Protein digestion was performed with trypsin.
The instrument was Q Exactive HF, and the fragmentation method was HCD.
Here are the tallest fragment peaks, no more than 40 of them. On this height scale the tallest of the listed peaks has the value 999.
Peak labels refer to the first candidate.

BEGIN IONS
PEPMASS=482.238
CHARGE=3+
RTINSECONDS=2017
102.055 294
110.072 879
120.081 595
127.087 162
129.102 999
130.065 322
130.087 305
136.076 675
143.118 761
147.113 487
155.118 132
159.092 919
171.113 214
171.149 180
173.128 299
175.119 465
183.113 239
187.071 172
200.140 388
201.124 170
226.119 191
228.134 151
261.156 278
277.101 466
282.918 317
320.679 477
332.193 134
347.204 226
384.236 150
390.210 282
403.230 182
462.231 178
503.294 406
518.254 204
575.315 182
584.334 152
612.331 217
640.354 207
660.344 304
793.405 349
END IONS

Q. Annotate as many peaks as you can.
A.
- Imm-E, 102.055
- y(1)-H2O, 129.102
- y(1)-NH3, 130.087
- y(1), 147.113
- Imm-W, 159.092
- a(2), 200.140
- b(2), 228.134
- y(2), 261.156
- y(3), 332.193
- b(3), 384.236
- y(4), 403.230
- y(5), 518.254
- a(5), 584.334
- b(5), 612.331

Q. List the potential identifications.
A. NIRPMWEDAANK
Confidence in the match: 99%